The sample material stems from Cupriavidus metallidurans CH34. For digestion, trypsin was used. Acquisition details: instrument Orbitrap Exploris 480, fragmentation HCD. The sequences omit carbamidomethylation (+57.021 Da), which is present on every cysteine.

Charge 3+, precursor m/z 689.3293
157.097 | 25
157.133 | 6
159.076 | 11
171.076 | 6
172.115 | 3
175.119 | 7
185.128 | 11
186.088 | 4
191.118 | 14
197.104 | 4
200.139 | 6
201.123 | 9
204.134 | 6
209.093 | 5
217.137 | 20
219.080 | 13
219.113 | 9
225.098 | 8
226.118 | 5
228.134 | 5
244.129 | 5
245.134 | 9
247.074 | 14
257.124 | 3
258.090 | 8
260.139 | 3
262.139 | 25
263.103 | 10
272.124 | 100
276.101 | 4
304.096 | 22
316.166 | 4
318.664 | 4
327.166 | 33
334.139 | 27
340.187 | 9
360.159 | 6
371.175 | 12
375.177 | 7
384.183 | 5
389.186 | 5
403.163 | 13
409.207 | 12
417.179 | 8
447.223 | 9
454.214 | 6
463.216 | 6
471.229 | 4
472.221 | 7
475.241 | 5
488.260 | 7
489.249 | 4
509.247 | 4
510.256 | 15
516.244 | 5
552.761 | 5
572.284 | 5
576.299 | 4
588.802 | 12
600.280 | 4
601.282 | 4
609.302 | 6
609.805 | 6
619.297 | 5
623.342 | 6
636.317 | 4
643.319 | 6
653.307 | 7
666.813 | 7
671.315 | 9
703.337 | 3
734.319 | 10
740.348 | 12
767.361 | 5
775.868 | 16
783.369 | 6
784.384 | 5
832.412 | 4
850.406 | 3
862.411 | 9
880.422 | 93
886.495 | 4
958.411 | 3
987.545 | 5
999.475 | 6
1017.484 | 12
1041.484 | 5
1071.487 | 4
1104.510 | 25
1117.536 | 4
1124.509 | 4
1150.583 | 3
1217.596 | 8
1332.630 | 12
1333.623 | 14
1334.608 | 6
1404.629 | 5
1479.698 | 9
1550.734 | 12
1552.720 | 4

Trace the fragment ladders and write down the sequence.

Precursor neutral mass is 2064.966 Da (m/z 689.3293, charge state 3+).

Reading the y ions from the C-terminus, with water plus a proton (19.018) as the start:
y2 262.139: +243.121 = perhaps D + K, or R + S (order unknown)
y3 409.207: +147.068 = F
y4 510.256: +101.049 = T
y5 623.342: +113.086 = L/I
y6 783.369: +160.027 = C(+57.02)
y7 880.422: +97.053 = P
y8 1017.484: +137.062 = H
y9 1104.510: +87.026 = S
y10 1217.596: +113.086 = L/I
y11 1332.630: +115.034 = D
y12 1479.698: +147.068 = F
y13 1550.734: +71.036 = A
What remains between the final y ion and the whole peptide (MH+)? 515.24 = an unresolved gap

b ladder, starting at 1.007 for a proton, read from the N-terminus:
b? 157.097: +156.090 = perhaps R, or G + V (order unknown)
b? 272.124: +115.027 = D
b? 403.163: +131.039 = M
b? 516.244: +113.081 = L/I

These steps get as far as {156.090}DMLAFDLSHPCLTF{243.121}, leaving the gaps open. L = Leu or Ile.

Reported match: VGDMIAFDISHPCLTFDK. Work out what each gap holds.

156.090: VG, 156.090 by calculation
243.121: DK, 243.122 by calculation
Total: 2064.965 Da calculated, 2064.966 Da from the precursor.

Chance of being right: 0.99
Explained peaks:
b2 157.097
int. IA-CO 157.133
int. IA 185.128
int. AF-CO 191.118
int. SH-CO 197.104
int. IS 201.123
int. MI-CO 217.137
int. DM-CO 219.080
int. AF 219.113
int. SH 225.098
a3 244.129
int. MI 245.134
int. DM 247.074
int. PC 258.090
y2 262.139
int. FD 263.103
b3 272.124
int. GDM 304.096
int. MIA 316.166
int. AFD 334.139
int. DMI 360.159
int. PCL 371.175
b4 403.163
y3 409.207
int. GDMI 417.179
int. IAFD 447.223
int. FDIS 463.216
int. PCLT 472.221
y8^2 509.247
y4 510.256
b5 516.244
y9^2 552.761
y10^2 609.302
y10^2 isotope 609.805
y5 623.342
y11^2 666.813
int. PCLTFD 734.319
y12^2 740.348
y13-NH3^2 767.361
y13^2 775.868
y6 783.369
y14^2 832.412
y7-H2O 862.411
y7 880.422
y8-H2O 999.475
y8 1017.484
y9 1104.510
y10 1217.596
y11 1332.630
y11 isotope 1333.623
y12 1479.698
y13 1550.734